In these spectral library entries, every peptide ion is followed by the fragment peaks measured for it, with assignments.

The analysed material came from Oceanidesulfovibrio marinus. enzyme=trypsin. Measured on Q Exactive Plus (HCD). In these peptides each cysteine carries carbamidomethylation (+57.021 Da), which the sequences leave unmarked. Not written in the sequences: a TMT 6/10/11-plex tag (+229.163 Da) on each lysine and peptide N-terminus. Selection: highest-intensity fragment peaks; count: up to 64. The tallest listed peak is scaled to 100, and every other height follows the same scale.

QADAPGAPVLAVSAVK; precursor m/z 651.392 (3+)
115.0868 -- 9, 120.0808 -- 20, 143.0813 -- 15, 166.0860 -- 62,
169.1333 -- 24, 187.0711 -- 24, 197.1281 -- 22, 215.1385 -- 10,
230.1697 -- 15 cleaved tag, 237.1230 -- 37, 243.1337 -- 32, 255.1083 -- 22,
310.2117 -- 23, 314.6961 -- 14, 318.1649 -- 11, 355.0686 -- 8,
359.0277 -- 24, 370.2177 -- 10, 376.2749 -- 47 y1, 378.7257 -- 22,
379.2274 -- 30, 381.2493 -- 10, 385.2055 -- 9, 398.7285 -- 13,
414.2440 -- 25, 414.7454 -- 36, 420.7235 -- 24, 426.2496 -- 17,
435.2545 -- 15, 440.2472 -- 90, 442.7549 -- 23, 443.2564 -- 48,
449.2523 -- 42, 469.2500 -- 26, 475.3433 -- 48 y2, 475.7840 -- 34,
489.7815 -- 100, 518.7847 -- 33, 525.3019 -- 8, 529.3179 -- 17,
546.3803 -- 28 y3, 575.3271 -- 14, 615.3297 -- 19 b4, 625.3859 -- 38,
628.3856 -- 20, 633.4126 -- 58 y4, 682.4085 -- 12, 732.4818 -- 15 y5,
739.4285 -- 9, 756.4443 -- 13, 757.4493 -- 14, 769.4011 -- 9 b6,
796.4508 -- 17, 803.5178 -- 11 y6, 840.4406 -- 70 b7, 879.4877 -- 70,
884.5030 -- 29, 885.5062 -- 45, 897.4984 -- 87, 983.5751 -- 10,
984.5744 -- 24, 996.5666 -- 27, 1036.5615 -- 18 b9, 1067.6038 -- 28
Chance of being right: 99%

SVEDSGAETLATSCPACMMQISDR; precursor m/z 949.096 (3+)
102.0552 -- 8 E immonium, 133.0429 -- 20 C(cam) immonium, 169.0969 -- 7 int. PA, 171.0761 -- 6,
173.0919 -- 9 int. AT, 175.1187 -- 32 y1, 187.1437 -- 6 int. TL-CO, 195.0762 -- 6,
201.0865 -- 6 int. AE, 213.0867 -- 14, 215.1388 -- 7 int. TL, 248.0693 -- 5 int. SC,
284.1230 -- 6, 286.1754 -- 7 int. TLA, 290.1453 -- 10 y2, 329.1271 -- 17 int. CPA,
377.1771 -- 55 y3, 393.6944 -- 11, 402.6999 -- 8, 416.2700 -- 5 b2,
429.2134 -- 5, 438.2183 -- 27, 460.1674 -- 5 int. PACM, 490.2612 -- 24 y4,
493.7341 -- 9, 502.7395 -- 23, 530.2612 -- 6, 535.2531 -- 10,
539.2659 -- 7, 544.2583 -- 67, 545.3126 -- 7 b3, 553.2637 -- 54,
586.8027 -- 7, 600.8003 -- 58, 604.7639 -- 26 y10^2, 609.8052 -- 11,
618.3197 -- 15 y5, 636.3190 -- 6, 645.3246 -- 16, 660.3395 -- 18 b4,
684.7802 -- 10 y11^2, 695.8470 -- 11, 719.2686 -- 6 int. PACMMQ, 730.3607 -- 7,
747.3714 -- 9 b5, 749.3602 -- 16 y6, 804.3934 -- 24 b6, 875.4301 -- 33 b7,
880.4003 -- 14 y7, 1004.4727 -- 32 b8, 1040.4307 -- 17 y8, 1061.4961 -- 4,
1087.5098 -- 30 b9-H2O, 1105.5203 -- 32 b9, 1111.4679 -- 9 y9, 1200.5955 -- 7 b10-H2O,
1208.5210 -- 100 y10, 1218.6040 -- 20 b10, 1289.6411 -- 19 b11, 1368.5519 -- 23 y11,
1390.6870 -- 5 b12, 1455.5839 -- 17 y12, 1556.6305 -- 14 y13, 1627.6665 -- 9 y14
Chance of being right: 99%

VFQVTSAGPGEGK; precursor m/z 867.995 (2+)
120.0809 -- 7 F immonium, 173.1496 -- 6, 175.1190 -- 16, 176.1594 -- 9,
216.9912 -- 7, 217.0048 -- 6, 217.1165 -- 6, 217.2305 -- 5,
230.1701 -- 100 cleaved tag, 248.1805 -- 16, 272.1350 -- 5, 276.1339 -- 7 int. FQ,
287.1914 -- 6, 301.2433 -- 38 a1, 329.2381 -- 96 b1, 340.1856 -- 8,
376.2752 -- 23 y1, 388.2384 -- 10, 433.2966 -- 63 y2, 448.3109 -- 6 a2,
459.2761 -- 9, 476.3064 -- 41 b2, 562.3394 -- 7 y3, 563.3015 -- 6,
576.3704 -- 7 a3, 587.3355 -- 14 b3-NH3, 604.3650 -- 65 b3, 673.3812 -- 6,
675.4397 -- 9 a4, 701.3777 -- 26, 703.4340 -- 49 b4, 711.3561 -- 7,
716.4136 -- 46 y5, 735.4589 -- 5, 773.4355 -- 72 y6, 804.4814 -- 28 b5,
824.4415 -- 43, 844.4733 -- 24 y7, 846.9283 -- 7, 858.9890 -- 25 prec-H2O^2,
859.4875 -- 33 prec-NH3^2, 859.9775 -- 18, 860.4320 -- 32, 873.5041 -- 7 b6-H2O,
891.5139 -- 19 b6, 913.4576 -- 34, 931.5033 -- 32 y8, 944.5427 -- 13 b7-H2O,
962.5501 -- 25 b7, 1019.5746 -- 22 b8, 1026.5421 -- 11, 1032.5521 -- 53 y9,
1036.5210 -- 19, 1131.6212 -- 21 y10, 1150.5618 -- 8, 1173.6122 -- 9,
1242.6636 -- 5, 1259.6746 -- 12 y11, 1302.6908 -- 12 b11, 1349.6604 -- 5,
1406.7485 -- 29 y12, 1576.8513 -- 16, 1577.8566 -- 27, 1582.7611 -- 6
Chance of being right: 99%

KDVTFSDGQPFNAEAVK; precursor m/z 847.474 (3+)
120.0809 -- 4 F immonium, 136.0756 -- 4, 186.0876 -- 4 int. GQ, 217.1333 -- 13 int. PF-CO,
220.1998 -- 8, 230.1699 -- 17 cleaved tag, 245.1282 -- 12 int. PF, 248.1802 -- 5,
351.7305 -- 20 b2^2, 359.1705 -- 17 int. PFN, 376.2751 -- 48 y1, 401.2644 -- 4 b3^2,
430.2076 -- 8 int. GQPF, 451.7888 -- 6 b4^2, 475.3435 -- 28 y2, 477.3220 -- 4,
525.3226 -- 9 b5^2, 544.3047 -- 7 y8-NH3^2, 546.3807 -- 41 y3, 552.8156 -- 26 y8^2,
559.2520 -- 5 int. PFNAE, 568.8396 -- 6 b6^2, 617.3452 -- 4 b7-H2O^2, 625.8503 -- 4,
626.3527 -- 52 b7^2, 630.2881 -- 4 int. PFNAEA, 654.8638 -- 13 b8^2, 663.3763 -- 21,
675.4238 -- 33 y4, 686.8345 -- 5, 702.4556 -- 6 b2, 704.8952 -- 39,
709.8878 -- 5 b9-H2O^2, 718.3896 -- 6, 718.8925 -- 100 b9^2, 746.4602 -- 27 y5,
749.3610 -- 3, 767.4181 -- 8 b10^2, 784.4435 -- 6, 815.4294 -- 10,
826.9541 -- 4, 827.4579 -- 6, 836.1224 -- 4, 836.4438 -- 3,
838.4243 -- 4, 840.9539 -- 11 b11^2, 841.4576 -- 14 b11^2 isotope, 841.9387 -- 4,
860.5031 -- 26 y6, 889.9624 -- 4, 897.9747 -- 12 b12^2, 933.4912 -- 9 b13^2,
998.0031 -- 4, 998.5200 -- 6, 1007.5709 -- 8 y7, 1018.5303 -- 3,
1033.5225 -- 3, 1104.6251 -- 38 y8, 1192.1396 -- 5, 1251.6989 -- 8 b7,
1289.7064 -- 6 y10, 1308.7220 -- 5 b8, 1408.7828 -- 5 a9, 1436.7767 -- 28 b9
Chance of being right: 99%